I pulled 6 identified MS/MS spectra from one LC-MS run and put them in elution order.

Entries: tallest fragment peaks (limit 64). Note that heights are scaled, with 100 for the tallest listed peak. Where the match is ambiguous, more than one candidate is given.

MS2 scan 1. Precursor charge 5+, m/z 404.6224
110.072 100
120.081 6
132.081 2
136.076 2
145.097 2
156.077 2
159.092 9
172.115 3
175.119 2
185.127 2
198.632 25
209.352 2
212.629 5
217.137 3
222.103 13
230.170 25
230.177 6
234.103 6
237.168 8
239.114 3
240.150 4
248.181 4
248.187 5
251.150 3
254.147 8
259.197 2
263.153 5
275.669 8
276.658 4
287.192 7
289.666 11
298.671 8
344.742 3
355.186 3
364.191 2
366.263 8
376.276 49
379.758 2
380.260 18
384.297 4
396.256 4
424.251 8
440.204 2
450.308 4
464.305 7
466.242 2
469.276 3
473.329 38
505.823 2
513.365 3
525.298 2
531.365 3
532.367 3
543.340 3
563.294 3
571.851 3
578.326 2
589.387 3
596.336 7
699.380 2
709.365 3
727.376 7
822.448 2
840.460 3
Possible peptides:
- [TMT6plex]-GHTAMLHTGSWHPK[TMT6plex] via the M+1 peak, 0.99
Modified residues: a TMT 6/10/11-plex tag on the N-terminus and a TMT 6/10/11-plex tag on K14 | Protein match: WD repeat-containing protein 70 (WDR70, Q9NW82)
Peak annotations: 376.276 = y1 | 473.329 = y2 | 237.168 = y2++ | 287.192 = b1 | 424.251 = b2 | 212.629 = b2++ | 525.298 = b3 | 263.153 = b3++ | 596.336 = b4 | 298.671 = b4++ | 727.376 = b5 | 364.191 = b5++ | 840.460 = b6 | 254.147 = b3-H2O++ | 578.326 = b4-H2O | 289.666 = b4-H2O++ | 709.365 = b5-H2O | 355.186 = b5-H2O++ | 822.448 = b6-H2O | 259.197 = a1 | 396.256 = a2 | 699.380 = a5 | 239.114 = int. HT | 251.150 = int. LH | 110.072 = imm. H | 159.092 = imm. W | 230.170 = tag ion

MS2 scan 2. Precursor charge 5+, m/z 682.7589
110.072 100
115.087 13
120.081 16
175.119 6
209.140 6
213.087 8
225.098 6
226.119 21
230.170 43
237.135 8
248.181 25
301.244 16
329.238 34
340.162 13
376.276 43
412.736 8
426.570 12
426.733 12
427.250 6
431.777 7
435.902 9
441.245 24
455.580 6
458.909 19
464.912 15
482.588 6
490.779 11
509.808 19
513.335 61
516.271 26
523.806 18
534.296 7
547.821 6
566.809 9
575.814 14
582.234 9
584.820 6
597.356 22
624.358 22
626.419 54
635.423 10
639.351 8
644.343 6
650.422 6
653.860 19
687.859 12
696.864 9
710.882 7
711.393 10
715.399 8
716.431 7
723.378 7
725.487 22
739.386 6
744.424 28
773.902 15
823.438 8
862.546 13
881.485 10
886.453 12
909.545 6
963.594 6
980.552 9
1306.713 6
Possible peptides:
- [TMT6plex]-VPGNFHVSTHSATAQPQNPDMTHVIHK[TMT6plex] via the M+1 peak, 0.95
Modified residues: a TMT 6/10/11-plex tag on the N-terminus and a TMT 6/10/11-plex tag on K27 | Protein match: Endoplasmic reticulum-Golgi intermediate compartment protein 1 (ERGIC1, Q969X5)
Peak annotations: 376.276 = y1 | 513.335 = y2 | 626.419 = y3 | 725.487 = y4 | 862.546 = y5 | 431.777 = y5++ | 963.594 = y6 | 547.821 = y7++ | 1306.713 = y9 | 653.860 = y9++ | 710.882 = y10++ | 823.438 = y12++ | 329.238 = b1 | 597.356 = b4 | 744.424 = b5 | 881.485 = b6 | 441.245 = b6++ | 980.552 = b7 | 490.779 = b7++ | 534.296 = b8++ | 584.820 = b9++ | 435.902 = b10+++ | 696.864 = b11++ | 464.912 = b11+++ | 575.814 = b9-H2O++ | 644.343 = b10-H2O++ | 687.859 = b11-H2O++ | 723.378 = b12-H2O++ | 773.902 = b13-H2O++ | 301.244 = a1 | 716.431 = a5 | 209.140 = int. HV-CO | 213.087 = int. PD | 225.098 = int. HS | 226.119 = int. QP | 237.135 = int. HV | 340.162 = int. PQN | 582.234 = int. PDMTH | 110.072 = imm. H | 120.081 = imm. F | 230.170 = tag ion

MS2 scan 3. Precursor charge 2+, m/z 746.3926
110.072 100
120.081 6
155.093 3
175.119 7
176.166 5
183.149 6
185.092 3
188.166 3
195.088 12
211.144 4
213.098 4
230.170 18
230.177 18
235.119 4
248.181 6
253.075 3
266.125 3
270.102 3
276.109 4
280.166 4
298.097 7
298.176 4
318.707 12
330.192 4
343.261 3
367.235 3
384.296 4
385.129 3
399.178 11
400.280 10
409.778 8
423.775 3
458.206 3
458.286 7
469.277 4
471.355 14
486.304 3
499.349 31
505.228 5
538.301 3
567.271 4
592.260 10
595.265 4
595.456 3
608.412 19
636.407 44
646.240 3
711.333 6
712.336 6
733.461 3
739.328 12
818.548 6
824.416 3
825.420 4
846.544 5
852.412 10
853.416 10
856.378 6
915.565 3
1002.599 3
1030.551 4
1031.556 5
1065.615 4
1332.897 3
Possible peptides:
- [TMT6plex]-LGVHPLSC[Carbamidomethyl]HGW, 0.98
Modified residues: a TMT 6/10/11-plex tag on the N-terminus and carbamidomethylation on C8 | Protein match: L-lactate dehydrogenase A chain (LDHA, P00338)
Peak annotations: 399.178 = y3 | 646.240 = y5 | 856.378 = y7 | 343.261 = b1 | 400.280 = b2 | 499.349 = b3 | 636.407 = b4 | 733.461 = b5 | 367.235 = b5++ | 846.544 = b6 | 423.775 = b6++ | 915.565 = b7-H2O | 458.286 = b7-H2O++ | 538.301 = b8-H2O++ | 471.355 = a3 | 608.412 = a4 | 818.548 = a6 | 183.149 = int. PL-CO | 195.088 = int. HG | 211.144 = int. PL | 235.119 = int. HP | 270.102 = int. C[Carbamidomethyl]H-CO | 280.166 = int. PLS-H2O | 298.097 = int. C[Carbamidomethyl]H | 298.176 = int. PLS | 385.129 = int. SC[Carbamidomethyl]H | 595.265 = int. PLSC[Carbamidomethyl]H | 110.072 = imm. H | 230.170 = tag ion

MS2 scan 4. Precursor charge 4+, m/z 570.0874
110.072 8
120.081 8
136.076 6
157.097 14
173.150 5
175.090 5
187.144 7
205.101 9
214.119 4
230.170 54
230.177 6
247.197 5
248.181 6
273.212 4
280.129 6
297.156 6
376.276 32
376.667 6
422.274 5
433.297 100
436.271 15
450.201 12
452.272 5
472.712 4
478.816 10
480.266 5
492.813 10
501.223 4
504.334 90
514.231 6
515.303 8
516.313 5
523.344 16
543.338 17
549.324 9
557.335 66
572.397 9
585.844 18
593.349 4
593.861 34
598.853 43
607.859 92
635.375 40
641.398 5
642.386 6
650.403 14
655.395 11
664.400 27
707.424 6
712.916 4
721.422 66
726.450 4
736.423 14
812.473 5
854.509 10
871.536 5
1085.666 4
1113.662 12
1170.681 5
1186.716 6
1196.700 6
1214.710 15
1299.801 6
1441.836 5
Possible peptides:
- [TMT6plex]-FRPLQLETINVTMAGK[TMT6plex] via the M+1 peak, 0.99
Modified residues: a TMT 6/10/11-plex tag on the N-terminus and a TMT 6/10/11-plex tag on K16 | Protein match: ATP-dependent DNA helicase Q1 (RECQL, P46063)
Peak annotations: 376.276 = y1 | 433.297 = y2 | 504.334 = y3 | 635.375 = y4 | 736.423 = y5 | 871.536 = b5 | 436.271 = b5++ | 492.813 = b6++ | 1113.662 = b7 | 557.335 = b7++ | 1214.710 = b8 | 607.859 = b8++ | 664.400 = b9++ | 1441.836 = b10 | 721.422 = b10++ | 516.313 = b2-NH3 | 726.450 = b4-NH3 | 854.509 = b5-NH3 | 1196.700 = b8-H2O | 598.853 = b8-H2O++ | 655.395 = b9-H2O++ | 712.916 = b10-NH3++ | 812.473 = b12-H2O++ | 1085.666 = a7 | 1186.716 = a8 | 214.119 = int. NV | 120.081 = imm. F | 230.170 = tag ion

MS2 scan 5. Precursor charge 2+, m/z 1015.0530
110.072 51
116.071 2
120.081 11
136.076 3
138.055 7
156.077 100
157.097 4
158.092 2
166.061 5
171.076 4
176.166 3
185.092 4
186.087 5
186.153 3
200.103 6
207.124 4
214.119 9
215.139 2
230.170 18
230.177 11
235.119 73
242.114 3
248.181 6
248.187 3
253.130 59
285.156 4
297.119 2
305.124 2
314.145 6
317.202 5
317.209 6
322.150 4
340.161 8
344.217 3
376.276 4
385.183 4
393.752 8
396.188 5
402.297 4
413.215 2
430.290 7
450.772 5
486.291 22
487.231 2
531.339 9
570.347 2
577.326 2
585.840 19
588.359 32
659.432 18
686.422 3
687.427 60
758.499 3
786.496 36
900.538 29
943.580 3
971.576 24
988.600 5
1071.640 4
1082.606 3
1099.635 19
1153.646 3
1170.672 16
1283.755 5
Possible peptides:
- [TMT6plex]-SLTGVVNAQALTSAFSPH, 0.99
Modified residues: a TMT 6/10/11-plex tag on the N-terminus | Protein match: D-3-phosphoglycerate dehydrogenase (PHGDH, O43175)
Peak annotations: 156.077 = y1 | 253.130 = y2 | 340.161 = y3 | 487.231 = y4 | 317.202 = b1 | 430.290 = b2 | 531.339 = b3 | 588.359 = b4 | 687.427 = b5 | 786.496 = b6 | 900.538 = b7 | 971.576 = b8 | 1099.635 = b9 | 1170.672 = b10 | 1283.755 = b11 | 235.119 = y2-H2O | 322.150 = y3-H2O | 570.347 = b4-H2O | 1082.606 = b9-NH3 | 1153.646 = b10-NH3 | 402.297 = a2 | 659.432 = a5 | 758.499 = a6 | 943.580 = a8 | 1071.640 = a9 | 157.097 = int. GV | 158.092 = int. NA-CO | 185.092 = int. SP | 186.087 = int. NA | 200.103 = int. AQ | 214.119 = int. VN | 215.139 = int. LT | 285.156 = int. VNA | 314.145 = int. NAQ | 385.183 = int. NAQA | 413.215 = int. VNAQ | 110.072 = imm. H | 120.081 = imm. F | 230.170 = tag ion

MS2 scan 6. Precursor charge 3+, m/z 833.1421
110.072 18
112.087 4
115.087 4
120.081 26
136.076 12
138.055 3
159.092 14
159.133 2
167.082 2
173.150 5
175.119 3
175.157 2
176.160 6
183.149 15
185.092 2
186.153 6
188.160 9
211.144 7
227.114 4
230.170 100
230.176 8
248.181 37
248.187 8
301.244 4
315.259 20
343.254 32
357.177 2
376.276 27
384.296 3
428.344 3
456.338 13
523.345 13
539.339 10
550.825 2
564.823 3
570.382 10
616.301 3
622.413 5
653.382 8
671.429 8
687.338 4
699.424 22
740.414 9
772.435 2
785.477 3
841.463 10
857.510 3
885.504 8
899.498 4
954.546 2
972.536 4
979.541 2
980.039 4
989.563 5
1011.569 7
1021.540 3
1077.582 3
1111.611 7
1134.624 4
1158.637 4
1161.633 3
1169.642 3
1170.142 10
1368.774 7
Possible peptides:
- [TMT6plex]-LINEWSRPIFGLTSNYK[TMT6plex] via the M+1 peak, 0.99
Modified residues: a TMT 6/10/11-plex tag on the N-terminus and a TMT 6/10/11-plex tag on K17 | Protein match: Protein IWS1 homolog (IWS1, Q96ST2)
Peak annotations: 376.276 = y1 | 539.339 = y2 | 653.382 = y3 | 740.414 = y4 | 841.463 = y5 | 954.546 = y6 | 1011.569 = y7 | 1158.637 = y8 | 1368.774 = y10 | 899.498 = y13++ | 1077.582 = y16++ | 343.254 = b1 | 456.338 = b2 | 570.382 = b3 | 699.424 = b4 | 885.504 = b5 | 972.536 = b6 | 564.823 = b7++ | 979.541 = b15++ | 1111.611 = b7-NH3 | 315.259 = a1 | 428.344 = a2 | 671.429 = a4 | 857.510 = a5 | 183.149 = int. PI-CO | 211.144 = int. PI | 357.177 = int. INE | 112.087 = imm. R-NH3 | 120.081 = imm. F | 136.076 = imm. Y | 159.092 = imm. W | 230.170 = tag ion | 980.039 = b15++ 13C

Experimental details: Material from Homo sapiens was analysed. Conditions of this sample: run type: fraction series; material: cells; fraction: 8. For digestion, trypsin was used. Run on Q Exactive HF, fragmented with HCD.